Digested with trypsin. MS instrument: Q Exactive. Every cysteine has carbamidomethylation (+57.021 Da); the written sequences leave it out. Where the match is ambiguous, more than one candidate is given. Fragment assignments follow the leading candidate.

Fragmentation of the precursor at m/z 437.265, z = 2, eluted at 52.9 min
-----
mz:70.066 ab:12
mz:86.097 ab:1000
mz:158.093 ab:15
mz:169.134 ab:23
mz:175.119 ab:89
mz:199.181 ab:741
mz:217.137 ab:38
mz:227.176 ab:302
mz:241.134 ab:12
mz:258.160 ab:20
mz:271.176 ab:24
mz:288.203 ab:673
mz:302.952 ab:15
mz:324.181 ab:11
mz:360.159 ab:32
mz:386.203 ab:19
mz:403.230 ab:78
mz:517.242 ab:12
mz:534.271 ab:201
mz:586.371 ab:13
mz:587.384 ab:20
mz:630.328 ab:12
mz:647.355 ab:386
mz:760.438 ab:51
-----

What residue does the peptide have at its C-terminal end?
Arginine, R.

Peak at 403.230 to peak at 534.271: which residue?
The distance between the peaks is 131.041, which fits the residue mass of methionine (M), 131.040.

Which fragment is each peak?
{"175.119": "y1", "288.203": "y2", "403.230": "y3", "534.271": "y4", "647.355": "y5", "324.181": "y5++", "760.438": "y6", "227.176": "b2", "158.093": "y1-NH3", "271.176": "y2-NH3", "386.203": "y3-NH3", "517.242": "y4-NH3", "630.328": "y5-NH3", "199.181": "a2", "360.159": "int IMD", "86.097": "immonium L/I"}

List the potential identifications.
LLIMDLR
Confidence: 99%

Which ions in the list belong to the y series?
y1, y2, y3, y4, y5 and y6.

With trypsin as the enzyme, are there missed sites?
It has none.

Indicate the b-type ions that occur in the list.
b2.

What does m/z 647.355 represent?
mz=647.355; ion=y5; description=the last 5 residues (IMDLR), charge 1+